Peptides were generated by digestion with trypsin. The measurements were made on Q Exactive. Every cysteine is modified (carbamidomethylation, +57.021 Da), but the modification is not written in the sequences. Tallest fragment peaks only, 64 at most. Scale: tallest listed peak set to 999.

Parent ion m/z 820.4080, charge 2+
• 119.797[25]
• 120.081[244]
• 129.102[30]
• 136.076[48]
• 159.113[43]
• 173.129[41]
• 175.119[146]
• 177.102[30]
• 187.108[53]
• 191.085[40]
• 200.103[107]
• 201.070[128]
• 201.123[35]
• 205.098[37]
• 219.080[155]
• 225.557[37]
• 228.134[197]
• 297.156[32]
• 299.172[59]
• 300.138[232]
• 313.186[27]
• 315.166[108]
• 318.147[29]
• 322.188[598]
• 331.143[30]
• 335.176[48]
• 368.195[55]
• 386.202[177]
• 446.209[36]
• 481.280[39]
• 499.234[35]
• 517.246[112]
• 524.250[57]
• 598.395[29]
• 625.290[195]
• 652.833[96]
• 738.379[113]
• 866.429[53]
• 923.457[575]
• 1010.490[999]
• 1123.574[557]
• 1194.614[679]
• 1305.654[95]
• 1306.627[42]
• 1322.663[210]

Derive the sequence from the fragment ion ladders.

The precursor's neutral mass is 1638.801 Da, given m/z 820.4080 and charge 2+.

The y ladder begins at 19.018 (water plus a proton) and is read from the C-terminus:
y1 175.119: +156.101 = R
y2 322.188: +147.069 = F
y4 524.250: +202.062 = a gap (could be A + M, or D + S, in either order)
y5 625.290: +101.040 = T
y6 738.379: +113.089 = L/I
y7 866.429: +128.050 = Q
y8 923.457: +57.028 = G
y9 1010.490: +87.033 = S
y10 1123.574: +113.084 = L/I
y11 1194.614: +71.040 = A
y12 1322.663: +128.049 = Q
Step from the last y ion to MH+: 317.15 = a gap of unknown composition

b ladder as read from the N-terminus, with a proton (1.007) as the base:
b2 219.080: +218.073 = a gap (could be A + M(+15.99), or M + S, in either order)
b3 318.147: +99.067 = V
b4 446.209: +128.062 = Q
b5 517.246: +71.037 = A

Sequence with mass gaps: [gap 218.073]VQALSGQLT[gap 202.062]FR. Each L may be isoleucine.

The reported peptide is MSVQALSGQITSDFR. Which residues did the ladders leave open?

MS weighs 218.073, for the gap of 218.073.
SD weighs 202.059, for the gap of 202.062.
Its calculated mass is 1638.804 Da, and the precursor gives 1638.801.

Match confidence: confident
Labelled peaks:
| m/z | ion |
|---|---|
| 175.119 | y1 +R |
| 322.188 | y2 +F |
| 524.250 | y4 +SD |
| 625.290 | y5 +T |
| 738.379 | y6 +I |
| 866.429 | y7 +Q |
| 923.457 | y8 +G |
| 1010.490 | y9 +S |
| 1123.574 | y10 +L |
| 1194.614 | y11 +A |
| 1322.663 | y12 +Q |
| 219.080 | b2 +MS |
| 318.147 | b3 +V |
| 446.209 | b4 +Q |
| 517.246 | b5 +A |
| 1305.654 | y12-NH3 |
| 652.833 | y12-H2O 2+ |
| 201.070 | b2-H2O |
| 300.138 | b3-H2O |
| 499.234 | b5-H2O |
| 191.085 | a2 |
| 159.113 | internal-SV-CO |
| 173.129 | internal-LS-CO |
| 187.108 | internal-SV |
| 200.103 | internal-QA |
| 201.123 | internal-LS |
| 228.134 | internal-VQ |
| 297.156 | internal-SVQ-H2O |
| 299.172 | internal-VQA |
| 313.186 | internal-QAL |
| 315.166 | internal-SVQ |
| 386.202 | internal-SVQA |
| 120.081 | Imm-F |